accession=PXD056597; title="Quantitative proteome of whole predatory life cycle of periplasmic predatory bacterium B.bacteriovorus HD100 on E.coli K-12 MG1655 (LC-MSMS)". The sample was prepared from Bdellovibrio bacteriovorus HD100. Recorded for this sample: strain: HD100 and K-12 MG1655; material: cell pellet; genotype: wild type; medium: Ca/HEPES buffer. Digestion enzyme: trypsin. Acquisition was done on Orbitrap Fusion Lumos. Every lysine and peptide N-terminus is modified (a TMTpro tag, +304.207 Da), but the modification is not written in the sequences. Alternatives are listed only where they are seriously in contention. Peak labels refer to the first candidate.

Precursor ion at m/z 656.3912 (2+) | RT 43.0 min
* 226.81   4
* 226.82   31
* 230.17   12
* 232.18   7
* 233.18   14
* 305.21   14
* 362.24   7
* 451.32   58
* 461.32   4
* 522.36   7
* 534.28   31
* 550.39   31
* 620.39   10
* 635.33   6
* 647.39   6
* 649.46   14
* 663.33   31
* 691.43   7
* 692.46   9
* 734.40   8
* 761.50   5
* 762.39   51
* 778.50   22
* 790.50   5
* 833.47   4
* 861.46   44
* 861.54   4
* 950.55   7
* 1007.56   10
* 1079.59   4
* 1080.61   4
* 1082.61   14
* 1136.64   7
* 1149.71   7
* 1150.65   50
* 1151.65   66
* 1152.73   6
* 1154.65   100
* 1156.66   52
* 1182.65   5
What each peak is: y1 (451.32) | b5 (762.39) | b6 (861.46) | b4 (663.33) | b3 (534.28) | y2 (550.39) | y4 (778.50) | y3 (649.46) | tag ion (305.21) | a5 (734.40) | y6 (950.55) | b1 (362.24) | p-18^2 (647.39) | a4 (635.33) | a6 (833.47)
Proposed peptides:
1) GGDEVVK 0.98
Modified residues: only the fixed ones | Chemical formula: C45[13C]14H100N10[15N]4O18 | Calculated mass: 1310.7691 Da | Bond coverage: 5 of 6 | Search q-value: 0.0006 | From protein: ABC transporter, ATP-binding protein (Bd1414, Q6MN48) | Taxon: Bdellovibrio bacteriovorus | Neutral mass: 1310.768 Da